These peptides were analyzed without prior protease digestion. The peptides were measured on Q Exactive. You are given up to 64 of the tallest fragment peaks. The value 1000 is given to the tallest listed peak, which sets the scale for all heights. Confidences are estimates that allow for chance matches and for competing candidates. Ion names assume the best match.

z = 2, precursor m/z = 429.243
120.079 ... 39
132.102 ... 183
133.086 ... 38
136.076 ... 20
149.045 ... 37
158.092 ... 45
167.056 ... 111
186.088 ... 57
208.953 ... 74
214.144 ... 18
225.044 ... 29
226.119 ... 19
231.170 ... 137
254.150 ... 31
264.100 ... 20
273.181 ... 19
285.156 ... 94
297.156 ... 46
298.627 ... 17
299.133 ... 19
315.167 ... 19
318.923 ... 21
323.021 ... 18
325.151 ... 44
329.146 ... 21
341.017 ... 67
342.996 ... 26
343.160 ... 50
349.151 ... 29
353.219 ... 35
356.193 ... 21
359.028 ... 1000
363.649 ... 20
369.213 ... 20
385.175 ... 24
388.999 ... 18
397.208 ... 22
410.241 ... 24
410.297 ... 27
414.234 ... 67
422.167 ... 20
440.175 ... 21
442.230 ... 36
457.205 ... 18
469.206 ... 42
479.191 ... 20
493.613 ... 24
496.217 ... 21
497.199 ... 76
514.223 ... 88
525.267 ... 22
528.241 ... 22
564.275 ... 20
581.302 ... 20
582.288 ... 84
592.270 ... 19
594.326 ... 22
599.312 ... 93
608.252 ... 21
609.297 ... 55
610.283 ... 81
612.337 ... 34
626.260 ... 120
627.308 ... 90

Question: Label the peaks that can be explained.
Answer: y1 at 132.102 | y2 at 231.170 | b2 at 186.088 | b3 at 285.156 | b5 at 457.205 | b6 at 514.223 | b7 at 627.308 | b4-NH3 at 325.151 | b5-NH3 at 440.175 | b6-H2O at 496.217 | b6-NH3 at 497.199 | b7-H2O at 609.297 | b7-NH3 at 610.283 | a2 at 158.092 | a7 at 599.312 | internal VGDG at 329.146 | internal AVGD at 343.160

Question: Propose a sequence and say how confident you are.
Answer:
  NAVGDGIVL: firm

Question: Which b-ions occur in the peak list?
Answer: b2, b3, b5, b6 and b7.